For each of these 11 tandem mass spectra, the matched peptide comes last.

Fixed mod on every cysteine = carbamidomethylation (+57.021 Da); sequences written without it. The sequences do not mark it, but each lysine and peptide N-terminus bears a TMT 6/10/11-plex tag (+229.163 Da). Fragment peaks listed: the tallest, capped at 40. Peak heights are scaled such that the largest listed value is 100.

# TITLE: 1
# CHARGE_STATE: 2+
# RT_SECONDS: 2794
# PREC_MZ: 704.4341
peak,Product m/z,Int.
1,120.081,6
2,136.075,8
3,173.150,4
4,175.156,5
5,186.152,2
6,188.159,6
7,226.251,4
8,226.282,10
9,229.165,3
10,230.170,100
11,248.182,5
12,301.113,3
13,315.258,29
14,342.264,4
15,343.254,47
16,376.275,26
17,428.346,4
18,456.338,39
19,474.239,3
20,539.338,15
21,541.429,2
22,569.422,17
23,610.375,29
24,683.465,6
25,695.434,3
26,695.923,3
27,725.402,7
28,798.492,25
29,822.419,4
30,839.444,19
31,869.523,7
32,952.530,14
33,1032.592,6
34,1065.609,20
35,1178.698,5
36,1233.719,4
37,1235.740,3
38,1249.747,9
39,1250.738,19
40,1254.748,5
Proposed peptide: ILINDAYK (99%)
Matched peaks:
m/z 136.075: imm(Y)
m/z 230.170: whole tag
m/z 301.113: int. NDA
m/z 315.258: a1
m/z 343.254: b1
m/z 376.275: y1
m/z 428.346: a2
m/z 456.338: b2
m/z 539.338: y2
m/z 541.429: a3
m/z 569.422: b3
m/z 610.375: y3
m/z 683.465: b4
m/z 695.434: prec-H2O++
m/z 695.923: prec-NH3++
m/z 725.402: y4
m/z 798.492: b5
m/z 822.419: y5-NH3
m/z 839.444: y5
m/z 869.523: b6
m/z 952.530: y6
m/z 1032.592: b7
m/z 1065.609: y7

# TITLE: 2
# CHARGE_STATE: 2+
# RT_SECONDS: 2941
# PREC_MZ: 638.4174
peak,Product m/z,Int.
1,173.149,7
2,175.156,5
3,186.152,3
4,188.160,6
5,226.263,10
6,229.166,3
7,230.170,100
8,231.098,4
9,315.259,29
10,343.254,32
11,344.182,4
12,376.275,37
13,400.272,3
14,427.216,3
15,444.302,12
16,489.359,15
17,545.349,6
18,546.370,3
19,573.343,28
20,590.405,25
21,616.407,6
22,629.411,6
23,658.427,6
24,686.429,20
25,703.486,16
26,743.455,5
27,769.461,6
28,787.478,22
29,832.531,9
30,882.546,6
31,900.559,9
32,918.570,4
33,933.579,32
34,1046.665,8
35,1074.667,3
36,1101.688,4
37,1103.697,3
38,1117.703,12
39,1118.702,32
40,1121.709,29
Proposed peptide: ITELTLK (99%)
Matched peaks:
m/z 230.170: whole tag
m/z 231.098: int. TE
m/z 315.259: a1
m/z 343.254: b1
m/z 344.182: int. TEL
m/z 376.275: y1
m/z 444.302: b2
m/z 489.359: y2
m/z 545.349: a3
m/z 573.343: b3
m/z 590.405: y3
m/z 629.411: prec-H2O++
m/z 686.429: b4
m/z 703.486: y4
m/z 769.461: b5-H2O
m/z 787.478: b5
m/z 832.531: y5
m/z 882.546: b6-H2O
m/z 900.559: b6
m/z 933.579: y6

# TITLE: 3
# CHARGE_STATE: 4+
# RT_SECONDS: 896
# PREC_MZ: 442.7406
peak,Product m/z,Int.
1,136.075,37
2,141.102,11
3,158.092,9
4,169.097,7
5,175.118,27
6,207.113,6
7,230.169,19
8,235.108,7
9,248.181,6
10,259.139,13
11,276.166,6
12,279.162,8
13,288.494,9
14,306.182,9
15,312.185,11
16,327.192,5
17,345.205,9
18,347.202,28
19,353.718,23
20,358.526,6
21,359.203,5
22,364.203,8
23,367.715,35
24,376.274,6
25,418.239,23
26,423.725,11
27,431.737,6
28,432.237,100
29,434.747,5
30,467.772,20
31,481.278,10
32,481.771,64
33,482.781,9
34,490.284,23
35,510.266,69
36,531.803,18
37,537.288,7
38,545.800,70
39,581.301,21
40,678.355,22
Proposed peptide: RNPHEVQPAYATR (99%)
Matched peaks:
m/z 136.075: imm(Y)
m/z 141.102: int. PA-CO
m/z 158.092: y1-NH3
m/z 169.097: int. PA
m/z 175.118: y1
m/z 207.113: int. AY-CO
m/z 230.169: whole tag
m/z 235.108: int. AY
m/z 259.139: y2-NH3
m/z 276.166: y2
m/z 288.494: b5+++
m/z 347.202: y3
m/z 359.203: b4-NH3++
m/z 364.203: b7+++
m/z 367.715: b4++
m/z 423.725: b5-NH3++
m/z 432.237: b5++
m/z 481.771: b6++
m/z 510.266: y4
m/z 537.288: b7-NH3++
m/z 545.800: b7++
m/z 581.301: y5
m/z 678.355: y6

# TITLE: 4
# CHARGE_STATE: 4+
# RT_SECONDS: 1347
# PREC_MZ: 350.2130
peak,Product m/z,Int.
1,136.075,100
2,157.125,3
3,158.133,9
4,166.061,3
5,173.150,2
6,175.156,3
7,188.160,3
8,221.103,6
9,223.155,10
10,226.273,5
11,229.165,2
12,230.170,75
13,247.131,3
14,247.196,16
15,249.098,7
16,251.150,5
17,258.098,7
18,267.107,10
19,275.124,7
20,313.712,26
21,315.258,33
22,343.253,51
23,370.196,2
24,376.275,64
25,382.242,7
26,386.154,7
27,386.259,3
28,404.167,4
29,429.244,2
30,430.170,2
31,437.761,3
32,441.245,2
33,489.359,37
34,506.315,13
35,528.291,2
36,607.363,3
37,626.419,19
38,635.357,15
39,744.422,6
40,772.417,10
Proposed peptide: IYEHHIK (99%)
Matched peaks:
m/z 136.075: imm(Y)
m/z 223.155: int. HI-CO
m/z 230.170: whole tag
m/z 247.131: int. HH-CO
m/z 249.098: int. EH-H2O
m/z 251.150: int. HI
m/z 267.107: int. EH
m/z 275.124: int. HH
m/z 313.712: y3++
m/z 315.258: a1
m/z 343.253: b1
m/z 376.275: y1
m/z 382.242: y4++
m/z 386.154: int. EHH-H2O
m/z 404.167: int. EHH
m/z 430.170: int. YEH
m/z 437.761: y5-H2O++
m/z 489.359: y2
m/z 506.315: b2
m/z 528.291: y6++
m/z 607.363: a3
m/z 626.419: y3
m/z 635.357: b3
m/z 744.422: a4
m/z 772.417: b4

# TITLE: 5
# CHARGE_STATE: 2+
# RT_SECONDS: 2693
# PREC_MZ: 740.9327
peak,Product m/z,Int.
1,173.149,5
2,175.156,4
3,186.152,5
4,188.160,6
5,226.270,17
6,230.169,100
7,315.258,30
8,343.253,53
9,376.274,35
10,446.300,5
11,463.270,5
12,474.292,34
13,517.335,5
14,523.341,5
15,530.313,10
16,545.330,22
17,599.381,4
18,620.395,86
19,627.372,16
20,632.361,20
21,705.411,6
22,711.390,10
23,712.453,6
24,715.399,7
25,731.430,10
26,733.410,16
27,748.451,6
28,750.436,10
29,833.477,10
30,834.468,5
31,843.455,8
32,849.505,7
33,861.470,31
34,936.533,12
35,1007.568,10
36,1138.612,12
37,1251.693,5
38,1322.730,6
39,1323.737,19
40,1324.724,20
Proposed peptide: LMASTQPFK (99%)
Matched peaks:
m/z 230.169: whole tag
m/z 315.258: a1
m/z 343.253: b1
m/z 376.274: y1
m/z 446.300: a2
m/z 474.292: b2
m/z 517.335: a3
m/z 523.341: y2
m/z 545.330: b3
m/z 620.395: y3
m/z 632.361: b4
m/z 705.411: a5
m/z 715.399: b5-H2O
m/z 731.430: y4-NH3
m/z 733.410: b5
m/z 748.451: y4
m/z 833.477: a6
m/z 843.455: b6-H2O
m/z 849.505: y5
m/z 861.470: b6
m/z 936.533: y6
m/z 1007.568: y7
m/z 1138.612: y8

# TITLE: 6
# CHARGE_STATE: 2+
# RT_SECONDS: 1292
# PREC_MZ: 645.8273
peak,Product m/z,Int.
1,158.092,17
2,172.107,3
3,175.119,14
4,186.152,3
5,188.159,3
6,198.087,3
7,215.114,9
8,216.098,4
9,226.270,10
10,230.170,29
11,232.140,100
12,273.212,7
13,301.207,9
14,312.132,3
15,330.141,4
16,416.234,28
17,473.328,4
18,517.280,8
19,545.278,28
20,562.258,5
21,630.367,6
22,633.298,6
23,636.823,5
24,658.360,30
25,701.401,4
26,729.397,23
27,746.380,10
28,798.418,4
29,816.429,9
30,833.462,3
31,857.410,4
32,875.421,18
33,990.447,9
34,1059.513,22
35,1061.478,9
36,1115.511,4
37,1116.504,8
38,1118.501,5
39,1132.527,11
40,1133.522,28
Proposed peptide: ADELASQDGR (99%)
Matched peaks:
m/z 158.092: y1-NH3
m/z 175.119: y1
m/z 198.087: int. SQ-H2O
m/z 215.114: y2-NH3
m/z 216.098: int. SQ
m/z 230.170: whole tag
m/z 232.140: y2
m/z 273.212: a1
m/z 301.207: b1
m/z 330.141: y3-NH3
m/z 416.234: b2
m/z 517.280: a3
m/z 545.278: b3
m/z 562.258: y5
m/z 630.367: a4
m/z 633.298: y6
m/z 636.823: prec-H2O++
m/z 658.360: b4
m/z 701.401: a5
m/z 729.397: b5
m/z 746.380: y7
m/z 798.418: b6-H2O
m/z 816.429: b6
m/z 857.410: y8-H2O
m/z 875.421: y8
m/z 990.447: y9
m/z 1059.513: b8

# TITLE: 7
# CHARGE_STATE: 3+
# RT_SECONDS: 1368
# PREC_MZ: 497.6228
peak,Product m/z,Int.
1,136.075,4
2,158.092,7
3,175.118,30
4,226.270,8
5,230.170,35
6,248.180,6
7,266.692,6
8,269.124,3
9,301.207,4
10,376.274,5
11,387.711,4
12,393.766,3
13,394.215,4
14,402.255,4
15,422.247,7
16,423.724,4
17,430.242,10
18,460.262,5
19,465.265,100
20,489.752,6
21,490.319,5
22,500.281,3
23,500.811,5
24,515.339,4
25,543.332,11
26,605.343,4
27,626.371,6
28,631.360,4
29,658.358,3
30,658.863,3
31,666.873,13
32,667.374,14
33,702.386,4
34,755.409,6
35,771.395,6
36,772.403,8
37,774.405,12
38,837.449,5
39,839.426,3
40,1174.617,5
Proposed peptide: ETIEQEKR (90%)
Matched peaks:
m/z 158.092: y1-NH3
m/z 175.118: y1
m/z 230.170: whole tag
m/z 266.692: y2++
m/z 460.262: b2
m/z 702.386: b4

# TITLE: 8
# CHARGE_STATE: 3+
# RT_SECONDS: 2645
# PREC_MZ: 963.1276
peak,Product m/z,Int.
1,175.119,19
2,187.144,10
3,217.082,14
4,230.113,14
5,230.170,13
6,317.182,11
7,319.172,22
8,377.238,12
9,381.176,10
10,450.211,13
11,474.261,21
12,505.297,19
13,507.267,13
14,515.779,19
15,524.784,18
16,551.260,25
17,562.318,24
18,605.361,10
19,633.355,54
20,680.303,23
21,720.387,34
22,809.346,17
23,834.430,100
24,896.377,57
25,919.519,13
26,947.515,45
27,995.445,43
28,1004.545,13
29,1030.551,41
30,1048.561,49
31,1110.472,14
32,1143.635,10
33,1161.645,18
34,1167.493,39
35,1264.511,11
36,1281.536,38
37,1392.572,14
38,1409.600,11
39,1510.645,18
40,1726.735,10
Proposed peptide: FQGASNLTLSETQNGDVSEETMGSR (99%)
Matched peaks:
m/z 175.119: y1
m/z 217.082: int. SE
m/z 230.113: int. TQ
m/z 230.170: whole tag
m/z 319.172: y3
m/z 377.238: b1
m/z 450.211: y4
m/z 505.297: b2
m/z 551.260: y5
m/z 562.318: b3
m/z 605.361: a4
m/z 633.355: b4
m/z 680.303: y6
m/z 720.387: b5
m/z 809.346: y7
m/z 834.430: b6
m/z 896.377: y8
m/z 919.519: a7
m/z 947.515: b7
m/z 995.445: y9
m/z 1030.551: b8-H2O
m/z 1048.561: b8
m/z 1110.472: y10
m/z 1143.635: b9-H2O
m/z 1161.645: b9
m/z 1167.493: y11
m/z 1264.511: y12-NH3
m/z 1281.536: y12
m/z 1392.572: y13-NH3
m/z 1409.600: y13
m/z 1510.645: y14

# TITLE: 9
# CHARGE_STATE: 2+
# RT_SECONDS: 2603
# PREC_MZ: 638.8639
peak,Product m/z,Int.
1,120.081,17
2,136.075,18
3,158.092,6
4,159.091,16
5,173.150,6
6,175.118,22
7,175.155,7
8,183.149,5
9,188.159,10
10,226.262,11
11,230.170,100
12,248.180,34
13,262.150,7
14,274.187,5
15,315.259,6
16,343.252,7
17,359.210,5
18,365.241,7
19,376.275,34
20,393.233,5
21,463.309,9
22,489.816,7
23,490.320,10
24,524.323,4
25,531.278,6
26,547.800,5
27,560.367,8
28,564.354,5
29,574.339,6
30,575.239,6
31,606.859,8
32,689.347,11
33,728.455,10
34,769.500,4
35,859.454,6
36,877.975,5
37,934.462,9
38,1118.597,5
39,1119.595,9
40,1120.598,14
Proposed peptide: INTLGWTSR (99%)
Matched peaks:
m/z 158.092: y1-NH3
m/z 159.091: imm(W)
m/z 175.118: y1
m/z 230.170: whole tag
m/z 262.150: y2
m/z 315.259: a1
m/z 343.252: b1
m/z 531.278: y4-H2O
m/z 728.455: b5
m/z 934.462: y8

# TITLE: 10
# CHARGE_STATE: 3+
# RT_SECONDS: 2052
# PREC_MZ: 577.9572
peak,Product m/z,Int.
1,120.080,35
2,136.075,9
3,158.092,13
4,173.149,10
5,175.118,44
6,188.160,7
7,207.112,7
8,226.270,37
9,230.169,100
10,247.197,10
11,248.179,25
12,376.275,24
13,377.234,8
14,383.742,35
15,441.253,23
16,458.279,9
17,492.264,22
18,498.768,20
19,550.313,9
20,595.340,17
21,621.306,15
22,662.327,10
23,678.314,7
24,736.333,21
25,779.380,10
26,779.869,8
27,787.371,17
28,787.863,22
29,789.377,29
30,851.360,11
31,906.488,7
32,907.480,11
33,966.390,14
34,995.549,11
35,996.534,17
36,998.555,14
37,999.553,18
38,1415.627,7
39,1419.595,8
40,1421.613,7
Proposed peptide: FDEDDDKSFR (99%)
Matched peaks:
m/z 120.080: imm(F)
m/z 158.092: y1-NH3
m/z 175.118: y1
m/z 230.169: whole tag
m/z 377.234: b1
m/z 383.742: y4++
m/z 441.253: y5++
m/z 492.264: b2
m/z 498.768: y6++
m/z 621.306: b3
m/z 662.327: b7++
m/z 678.314: y9++
m/z 736.333: b4
m/z 779.380: b9++
m/z 851.360: b5
m/z 966.390: b6
m/z 996.534: y6

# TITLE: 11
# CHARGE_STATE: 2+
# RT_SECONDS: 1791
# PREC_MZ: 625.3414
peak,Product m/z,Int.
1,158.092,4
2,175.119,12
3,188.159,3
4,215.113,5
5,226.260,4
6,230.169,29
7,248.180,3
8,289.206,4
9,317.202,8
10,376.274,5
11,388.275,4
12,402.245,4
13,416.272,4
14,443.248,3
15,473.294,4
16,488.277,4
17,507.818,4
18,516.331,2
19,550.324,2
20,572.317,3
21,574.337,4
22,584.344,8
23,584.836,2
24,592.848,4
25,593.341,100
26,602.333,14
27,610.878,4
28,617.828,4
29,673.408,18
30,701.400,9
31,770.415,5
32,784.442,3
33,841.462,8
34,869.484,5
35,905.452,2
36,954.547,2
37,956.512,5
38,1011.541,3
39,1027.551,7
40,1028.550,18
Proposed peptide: SVGEVM[Oxidation]GIGR (99%)
Matched peaks:
m/z 158.092: y1-NH3
m/z 175.119: y1
m/z 215.113: y2-NH3
m/z 230.169: whole tag
m/z 289.206: a1
m/z 317.202: b1
m/z 388.275: a2
m/z 402.245: y4
m/z 416.272: b2
m/z 473.294: b3
m/z 574.337: a4
m/z 593.341: prec-CH4SO++
m/z 602.333: b4
m/z 673.408: a5
m/z 701.400: b5
m/z 770.415: y8-CH4SO
m/z 784.442: b6-CH4SO
m/z 841.462: b7-CH4SO
m/z 869.484: y9-CH4SO
m/z 905.452: b7
m/z 954.547: b8-CH4SO

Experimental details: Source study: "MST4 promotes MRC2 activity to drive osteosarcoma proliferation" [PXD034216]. Biological source: Homo sapiens. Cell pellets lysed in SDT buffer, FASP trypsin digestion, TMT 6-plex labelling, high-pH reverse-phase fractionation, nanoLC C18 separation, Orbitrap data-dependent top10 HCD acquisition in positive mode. Enzyme: trypsin. Mass spectrometer: Orbitrap Fusion. Fragmentation method: HCD.